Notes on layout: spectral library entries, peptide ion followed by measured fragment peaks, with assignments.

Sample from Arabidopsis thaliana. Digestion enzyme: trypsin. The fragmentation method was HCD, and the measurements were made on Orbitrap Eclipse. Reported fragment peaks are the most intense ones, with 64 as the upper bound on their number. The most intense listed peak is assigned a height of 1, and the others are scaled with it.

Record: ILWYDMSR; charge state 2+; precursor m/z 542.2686
[86.0967,0.91] [imm. L/I]
[104.0530,0.03] [imm. M]
[105.7700,0.02]
[109.7224,0.02]
[110.0714,0.03]
[120.0810,0.11]
[129.1022,0.05]
[130.0649,0.04]
[132.0812,0.03]
[136.0762,0.04] [imm. Y]
[141.1025,0.05]
[159.0923,0.47] [imm. W]
[159.1062,0.03]
[170.0607,0.03]
[175.1197,0.09] [y1+]
[187.0881,0.03]
[189.0879,0.03]
[190.0692,0.04]
[199.0725,0.03]
[199.1813,0.63] [a2+]
[200.1018,0.03]
[201.1245,0.03]
[227.1762,0.17] [b2+]
[243.1463,0.03]
[245.1246,0.03] [y2-NH3+]
[262.1526,0.05] [y2+]
[272.1773,0.03] [internal LW-CO]
[300.1696,0.03] [internal LW]
[305.1279,0.03]
[314.0965,0.04]
[322.1570,0.08]
[350.1456,0.02]
[353.1324,0.07]
[381.1270,0.02]
[388.2306,0.03]
[393.1930,0.20] [y3+]
[393.2383,0.02]
[420.6741,0.07] [y6-NH3++]
[429.1849,0.03] [y6++]
[460.2159,0.07]
[465.1760,0.03] [internal WYD]
[485.2827,0.06]
[492.2217,0.03]
[508.2210,0.16] [y4+]
[637.3458,0.03]
[638.3557,0.04]
[671.2826,0.56] [y5+]
[840.3362,0.04] [y6-NH3+]
[857.3604,1.00] [y6+]
[970.4428,0.16] [y7+]
[1028.9574,0.02]
Posterior probability: 0.99

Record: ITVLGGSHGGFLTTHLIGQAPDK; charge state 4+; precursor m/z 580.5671
[110.0707,0.42] [imm. H]
[120.0802,0.15] [imm. F]
[129.1015,0.16] [y1-H2O+]
[130.0857,0.13] [y1-NH3+]
[136.0751,1.00]
[142.1221,0.19]
[147.1120,0.21] [y1+]
[173.1279,0.42]
[175.1182,0.13]
[185.1647,0.17]
[187.1435,0.45] [a2+]
[193.0965,0.66]
[197.1279,0.33] [b2-H2O+]
[201.1233,0.24]
[215.1382,0.27] [b2+]
[243.1448,0.12]
[251.1489,0.13]
[253.0930,0.11]
[296.1968,0.25] [b3-H2O+]
[317.1269,0.11]
[359.1920,0.43] [y3+]
[366.1771,0.13]
[386.6851,0.12]
[387.1862,0.13]
[430.2268,0.11] [y4+]
[481.2031,0.12]
[485.2821,0.40]
[489.7734,0.11] [y9++]
[526.7465,0.11]
[553.1872,0.33]
[569.2947,0.14]
[571.7617,0.12]
[576.3159,0.38] [prec-NH3++++]
[583.2903,0.15]
[615.3094,0.35] [y6+]
[631.6578,0.31] [y19+++]
[640.3355,0.15]
[669.3538,0.52] [y20+++]
[669.6869,0.76] [y20+++ isotope]
[689.3682,0.16]
[701.2869,0.11]
[702.3729,0.21] [y21+++]
[702.7088,0.41] [y21+++ isotope]
[728.3928,0.50] [y7+]
[736.3920,0.26]
[739.3798,0.35]
[751.3759,0.23]
[759.8729,0.17]
[770.3476,0.11]
[776.4019,0.28]
[777.9168,0.13] [y15++]
[778.4150,0.17] [y15++ isotope]
[800.3538,0.16]
[810.4203,0.24]
[811.4210,0.27]
[841.4772,0.39] [y8+]
[846.4550,0.11] [y16++]
[846.9430,0.12]
[946.9882,0.23] [y19++]
[947.4832,0.32] [y19++ isotope]
[978.5379,0.11] [y9+]
[1000.4645,0.14]
[1003.5328,0.15] [y20++]
[1004.0278,0.23] [y20++ isotope]
Posterior probability: 0.99

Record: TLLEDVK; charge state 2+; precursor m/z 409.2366
[72.0804,0.05] [imm. V]
[74.0597,0.09] [a1+]
[83.0057,0.02]
[84.0442,0.02] [imm. E-H2O]
[84.0808,0.02] [imm. K-NH3]
[86.0960,1.00] [imm. L/I]
[101.0706,0.08]
[110.3259,0.02]
[111.7189,0.02]
[112.0866,0.02]
[120.0803,0.11]
[129.1021,0.08] [y1-H2O+]
[130.0862,0.04] [y1-NH3+]
[131.0813,0.05]
[133.5990,0.02]
[143.1173,0.04]
[147.1127,0.11] [y1+]
[158.0918,0.04]
[159.0766,0.05]
[165.1032,0.03]
[173.1285,0.16]
[175.1188,0.28]
[183.1133,0.08]
[187.1440,0.85] [a2+]
[199.1805,0.05] [internal LL-CO]
[201.1229,0.07]
[207.1131,0.07]
[215.1391,0.16] [b2+]
[227.1744,0.02] [internal LL]
[228.1706,0.02] [y2-H2O+]
[235.1081,0.04]
[243.1359,0.04] [internal LE]
[246.1816,0.22] [y2+]
[316.1438,0.02]
[345.2238,0.03]
[358.1624,0.20] [internal LED]
[361.2084,0.07] [y3+]
[429.2368,0.05]
[458.3105,0.09]
[470.7351,0.05]
[471.2457,0.03] [internal LLED]
[472.2428,0.04] [y4-H2O+]
[490.2515,0.09] [y4+]
[513.4794,0.02]
[545.3428,0.15]
[603.3375,0.29] [y5+]
[616.3806,0.20]
[686.3893,0.03]
[687.3765,0.03]
[703.4135,0.40]
[716.4260,0.03] [y6+]
[717.3959,0.02]
Posterior probability: 0.99